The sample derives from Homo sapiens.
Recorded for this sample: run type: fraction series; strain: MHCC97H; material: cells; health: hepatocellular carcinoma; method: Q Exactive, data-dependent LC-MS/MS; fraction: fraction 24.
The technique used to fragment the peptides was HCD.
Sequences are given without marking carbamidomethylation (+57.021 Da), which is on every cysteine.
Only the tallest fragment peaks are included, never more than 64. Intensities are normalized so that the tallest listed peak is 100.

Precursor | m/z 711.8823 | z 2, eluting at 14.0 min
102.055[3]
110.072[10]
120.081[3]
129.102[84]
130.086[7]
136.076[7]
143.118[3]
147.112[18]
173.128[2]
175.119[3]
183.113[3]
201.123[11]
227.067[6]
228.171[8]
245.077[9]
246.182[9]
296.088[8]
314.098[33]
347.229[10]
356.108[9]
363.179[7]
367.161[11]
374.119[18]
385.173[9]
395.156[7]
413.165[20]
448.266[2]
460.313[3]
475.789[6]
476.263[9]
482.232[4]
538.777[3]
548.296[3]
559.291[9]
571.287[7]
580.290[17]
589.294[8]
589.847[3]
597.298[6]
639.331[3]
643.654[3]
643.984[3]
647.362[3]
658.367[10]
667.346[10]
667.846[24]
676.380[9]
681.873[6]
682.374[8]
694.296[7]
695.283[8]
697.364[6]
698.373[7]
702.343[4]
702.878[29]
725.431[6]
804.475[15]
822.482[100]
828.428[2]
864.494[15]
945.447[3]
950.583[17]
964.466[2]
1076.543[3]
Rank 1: (ac)-EDSVKPGAHLTVK
How sure: secure, 99%
Mods: acetylation on the N-terminus | Mass error: -1.0 ppm | Intensity explained: 60% | Backbone bonds with an ion: 8 of 12 | Protein's organism: Homo sapiens
Ions assigned:
- y8, 822.482
- y1-H2O, 129.102
- precursor-H2O(2+), 702.878
- b3, 374.119
- y1, 147.112
- y9, 950.583
- b11-H2O(2+), 580.290
- y8-H2O, 804.475
- internal TV, 201.123
- Imm-H, 110.072
- y3, 347.229
- b3-H2O, 356.108
- internal PGAHL, 476.263
- y2, 246.182
- b11(2+), 589.294
- y2-H2O, 228.171
- internal PGAH, 363.179
- y1-NH3, 130.086
- y7, 725.431
- y9(2+), 475.789
- b9(2+), 482.232
- y4, 460.313
- Imm-E, 102.055
- b10(2+), 538.777
- b9-H2O, 945.447
- b10, 1076.543
- internal TV-H2O, 183.113
- internal TV-CO, 173.128